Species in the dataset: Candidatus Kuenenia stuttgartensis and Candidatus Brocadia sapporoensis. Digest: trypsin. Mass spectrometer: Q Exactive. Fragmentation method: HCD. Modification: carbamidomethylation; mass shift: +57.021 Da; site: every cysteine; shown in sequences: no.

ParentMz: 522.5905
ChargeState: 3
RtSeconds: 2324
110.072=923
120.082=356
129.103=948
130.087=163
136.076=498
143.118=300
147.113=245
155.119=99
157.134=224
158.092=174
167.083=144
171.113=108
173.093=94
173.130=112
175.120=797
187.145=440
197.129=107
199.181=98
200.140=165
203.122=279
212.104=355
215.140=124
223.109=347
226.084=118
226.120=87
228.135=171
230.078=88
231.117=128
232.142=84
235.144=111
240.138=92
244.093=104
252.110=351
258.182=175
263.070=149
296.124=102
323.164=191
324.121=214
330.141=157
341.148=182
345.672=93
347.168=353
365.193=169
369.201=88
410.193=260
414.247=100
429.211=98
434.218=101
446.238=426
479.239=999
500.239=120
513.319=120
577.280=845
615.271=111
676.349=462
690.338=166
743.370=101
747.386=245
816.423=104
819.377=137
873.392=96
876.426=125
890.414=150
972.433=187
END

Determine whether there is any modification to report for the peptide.
Nope.

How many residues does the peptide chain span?
14 residues long.

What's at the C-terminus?
R, arginine.

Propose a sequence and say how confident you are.
1. HNLNPNEAVMVGDR: confident

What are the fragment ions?
- 479.239: b4
- 110.072: imm. H
- 577.280: y5
- 175.120: y1
- 676.349: y6
- 446.238: y4
- 212.104: int. NP
- 347.168: y3
- 252.110: b2
- 143.118: int. AV-CO
- 410.193: b7 2+
- 747.386: y7
- 341.148: int. PNE
- 158.092: y1-NH3
- 228.135: int. NL
- 365.193: b3
- 690.338: b6
- 200.140: int. NL-CO
- 330.141: y3-NH3
- 890.414: b8
- 819.377: b7
- 231.117: b4-H2O 2+
- 876.426: y8
- 226.084: int. NE-H2O
- 171.113: int. AV
- 244.093: int. NE
- 429.211: y4-NH3
- 873.392: b8-NH3
- 345.672: b6 2+

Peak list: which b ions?
b2, b3, b4, b6, b7 and b8.

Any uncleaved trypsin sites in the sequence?
It has none.

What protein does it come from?
Putative gluconeogenesis factor (KsCSTR_28560, A0A2C9CKJ5, Kuenenia stuttgartiensis), residues 161 to 174.